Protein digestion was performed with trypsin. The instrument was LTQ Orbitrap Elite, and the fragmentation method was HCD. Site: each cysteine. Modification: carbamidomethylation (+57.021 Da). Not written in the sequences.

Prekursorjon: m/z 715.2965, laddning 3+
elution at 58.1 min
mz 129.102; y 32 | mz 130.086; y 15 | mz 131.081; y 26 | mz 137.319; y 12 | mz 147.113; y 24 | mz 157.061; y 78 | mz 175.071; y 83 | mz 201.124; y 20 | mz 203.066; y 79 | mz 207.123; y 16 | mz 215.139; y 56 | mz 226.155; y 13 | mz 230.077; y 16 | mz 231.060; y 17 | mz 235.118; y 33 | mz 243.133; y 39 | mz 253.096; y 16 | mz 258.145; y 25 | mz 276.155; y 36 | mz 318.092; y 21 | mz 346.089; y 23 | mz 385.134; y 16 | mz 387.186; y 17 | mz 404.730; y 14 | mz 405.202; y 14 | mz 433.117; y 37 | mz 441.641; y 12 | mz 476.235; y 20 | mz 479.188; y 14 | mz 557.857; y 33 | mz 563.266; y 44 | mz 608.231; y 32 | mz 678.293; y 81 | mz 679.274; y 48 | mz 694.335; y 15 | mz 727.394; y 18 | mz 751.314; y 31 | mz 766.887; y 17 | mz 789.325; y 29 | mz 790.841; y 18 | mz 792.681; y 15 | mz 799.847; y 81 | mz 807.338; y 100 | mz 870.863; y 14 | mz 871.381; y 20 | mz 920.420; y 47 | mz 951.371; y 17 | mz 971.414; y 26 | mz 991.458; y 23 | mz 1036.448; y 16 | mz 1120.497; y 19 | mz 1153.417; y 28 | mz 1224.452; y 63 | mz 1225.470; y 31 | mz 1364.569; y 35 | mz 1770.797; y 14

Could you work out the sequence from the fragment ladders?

Precursor neutral mass is 2142.868 Da (m/z 715.2965, charge state 3+).

y ladder from the C-terminus, baseline water + proton = 19.018:
y1 147.113: +128.095 = K
y2 276.155: +129.042 = E
y3 405.202: +129.047 = E
y4 476.235: +71.033 = A
y5 563.266: +87.031 = S
y6 678.293: +115.027 = D
y7 807.338: +129.045 = E
y8 920.420: +113.082 = L/I
y9 991.458: +71.038 = A
y10 1120.497: +129.039 = E
y12 1364.569: +244.072 = possibly D + E, or M(+15.99) + P (order not shown)
End of the y ladder to MH+: 779.31 = an unread stretch

b series, read from the N-terminus, starting from a proton (1.007):
b2 203.066: +202.059 = possibly A + M, or D + S (order not shown)
b3 318.092: +115.026 = D
b4 433.117: +115.025 = D
b 1153.417: +720.300 = an unread stretch
b 1224.452: +71.035 = A

Between the cleavages of b 433.117 and y 1364.569, by the precursor mass: 347.20 = an unread stretch

The steps fix [202.059]DD[347.20][244.072]EALEDSAEEK, where a mass stands for residues that they leave open. L is written for L/I.

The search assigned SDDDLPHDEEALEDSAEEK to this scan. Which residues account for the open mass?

- SD: calculated 202.059, observed 202.059
- LPH: calculated 347.196, observed 347.20
- DE: calculated 244.070, observed 244.072
Its calculated mass is 2142.871 Da, and the precursor gives 2142.868.

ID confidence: secure, 99%
Assigned peaks: {"y7": 807.338, "a2": 175.071, "y6": 678.293, "y14²⁺": 799.847, "b2": 203.066, "b11": 1224.452, "internal LE-CO": 215.139, "y8": 920.420, "y5": 563.266, "internal LE": 243.133, "b4": 433.117, "y2": 276.155, "y12": 1364.569, "internal PH": 235.118, "internal PHDEE": 608.231, "y1-H2O": 129.102, "y13²⁺": 751.314, "y7-H2O": 789.325, "b10": 1153.417, "y17²⁺": 971.414, "y2-H2O": 258.145, "y1": 147.113, "y9": 991.458, "internal DDD": 346.089, "b3": 318.092, "y4": 476.235, "y10": 1120.497, "y14-H2O²⁺": 790.841, "internal DD": 231.060, "y3-H2O": 387.186, "internal PH-CO": 207.123, "y1-NH3": 130.086, "internal PHDE": 479.188, "y3": 405.202}